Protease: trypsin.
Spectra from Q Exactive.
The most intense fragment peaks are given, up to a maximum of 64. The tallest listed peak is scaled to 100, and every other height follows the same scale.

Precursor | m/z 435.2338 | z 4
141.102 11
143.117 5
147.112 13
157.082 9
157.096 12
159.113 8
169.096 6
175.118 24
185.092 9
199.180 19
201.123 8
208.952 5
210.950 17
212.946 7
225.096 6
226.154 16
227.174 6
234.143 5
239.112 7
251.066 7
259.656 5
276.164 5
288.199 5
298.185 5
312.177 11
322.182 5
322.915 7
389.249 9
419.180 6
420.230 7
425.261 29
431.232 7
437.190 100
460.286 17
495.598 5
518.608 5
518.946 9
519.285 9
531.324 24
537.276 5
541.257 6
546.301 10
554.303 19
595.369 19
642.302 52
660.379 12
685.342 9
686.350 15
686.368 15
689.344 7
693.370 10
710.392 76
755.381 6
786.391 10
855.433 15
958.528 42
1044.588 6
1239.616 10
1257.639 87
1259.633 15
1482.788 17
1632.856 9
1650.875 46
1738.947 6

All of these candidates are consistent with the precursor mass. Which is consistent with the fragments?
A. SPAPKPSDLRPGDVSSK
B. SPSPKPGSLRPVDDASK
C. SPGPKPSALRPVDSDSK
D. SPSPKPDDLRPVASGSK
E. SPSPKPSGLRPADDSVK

A, peptide SPAPKPSDLRPGDVSSK. Match counts for b and y ions: 11 for A, 5 for B, 5 for C, 5 for D and 4 for E.

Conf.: very high, 99%
Identified fragments:
147.11 y1
157.10 a2
185.09 b2
234.14 y2
518.61 y15^3
518.95 y15^3 13C
519.29 y15^3 13C2
537.28 y10^2
689.34 y7
693.37 y13^2
958.53 y9
1257.64 y12
1482.79 y14
1632.86 y16-H2O
1650.88 y16